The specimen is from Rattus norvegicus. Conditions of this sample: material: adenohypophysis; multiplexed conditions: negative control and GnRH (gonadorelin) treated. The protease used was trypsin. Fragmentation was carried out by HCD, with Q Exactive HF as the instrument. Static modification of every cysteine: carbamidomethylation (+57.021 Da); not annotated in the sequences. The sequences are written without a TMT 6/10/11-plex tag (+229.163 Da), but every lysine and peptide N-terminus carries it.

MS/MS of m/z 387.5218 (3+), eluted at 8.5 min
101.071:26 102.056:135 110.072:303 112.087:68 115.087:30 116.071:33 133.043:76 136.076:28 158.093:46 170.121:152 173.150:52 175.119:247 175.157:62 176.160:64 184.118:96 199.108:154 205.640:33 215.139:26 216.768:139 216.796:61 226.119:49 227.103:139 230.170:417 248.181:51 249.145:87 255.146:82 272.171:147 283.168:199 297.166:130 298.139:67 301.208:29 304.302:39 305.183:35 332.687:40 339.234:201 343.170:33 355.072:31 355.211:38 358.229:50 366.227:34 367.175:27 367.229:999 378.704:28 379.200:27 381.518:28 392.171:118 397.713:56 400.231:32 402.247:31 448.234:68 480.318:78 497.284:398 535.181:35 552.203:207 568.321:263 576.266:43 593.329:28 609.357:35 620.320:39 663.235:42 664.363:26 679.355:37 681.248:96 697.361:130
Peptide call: HLECGCR (prob. 0.98)
Formula: C43[13C]4H78N15[15N]O14S2; Theoretical neutral mass: 1159.5429 Da; Error: +0.5 ppm; Bonds covered: 5 of 6; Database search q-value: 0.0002; Precursor neutral mass: 1159.544 Da; Order not shown by the fragments: G5-C6
Marked peaks:
mz,ion
175.119,y1
392.171,y3
552.203,y4
681.248,y5
367.229,b1
184.118,b1²⁺
480.318,b2
609.357,b3
305.183,b3²⁺
158.093,y1-NH3
535.181,y4-NH3
663.235,y5-H2O
339.234,a1
381.518,prec-H2O³⁺
102.056,imm E
110.072,imm H
112.087,imm R-NH3
133.043,imm C(cam)
230.170,cleaved tag